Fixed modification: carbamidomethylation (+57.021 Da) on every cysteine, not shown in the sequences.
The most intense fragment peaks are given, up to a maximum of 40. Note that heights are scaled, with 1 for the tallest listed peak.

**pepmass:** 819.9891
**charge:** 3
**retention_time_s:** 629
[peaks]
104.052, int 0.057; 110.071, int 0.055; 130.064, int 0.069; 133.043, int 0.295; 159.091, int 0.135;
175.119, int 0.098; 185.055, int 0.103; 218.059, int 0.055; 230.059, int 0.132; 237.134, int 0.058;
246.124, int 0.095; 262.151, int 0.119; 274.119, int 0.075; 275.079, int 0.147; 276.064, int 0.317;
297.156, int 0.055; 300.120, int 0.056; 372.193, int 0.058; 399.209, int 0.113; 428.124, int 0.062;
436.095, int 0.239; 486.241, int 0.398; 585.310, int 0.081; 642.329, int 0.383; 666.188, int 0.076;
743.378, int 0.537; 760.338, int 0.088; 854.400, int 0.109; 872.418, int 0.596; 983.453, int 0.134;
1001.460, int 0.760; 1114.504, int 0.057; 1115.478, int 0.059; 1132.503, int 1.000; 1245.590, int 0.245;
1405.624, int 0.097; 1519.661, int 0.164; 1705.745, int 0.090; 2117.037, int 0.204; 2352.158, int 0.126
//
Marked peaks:
175.119 y1 +R
262.151 y2 +S
399.209 y3 +H
486.241 y4 +S
585.310 y5 +V
642.329 y6 +G
743.378 y7 +T
372.193 y7(2+)
872.418 y8 +E
1001.460 y9 +E
1132.503 y10 +M
1245.590 y11 +I
1405.624 y12 +C
1519.661 y14 +GG
760.338 y14(2+)
1705.745 y15 +W
276.064 b2 +CD
436.095 b3 +C
666.188 b5 +TE
983.453 y9-H2O
1115.478 y10-NH3
133.043 a1
218.059 int. GC
246.124 int. SW-CO
274.119 int. SW
275.079 int. GGC
104.052 immonium M
110.071 immonium H
159.091 immonium W
Sequence: CDCTESWGGCIMEETGVSHSR
ID confidence: 0.99
Modifications: only the fixed ones
Formula: C96H148N30O38S4
Order taken from the database: C1-D2, T4-E5

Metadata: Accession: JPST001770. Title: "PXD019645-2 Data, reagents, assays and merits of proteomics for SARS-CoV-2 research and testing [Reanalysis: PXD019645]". The proteins had been digested by trypsin. The instrument in this experiment was Orbitrap Fusion Lumos.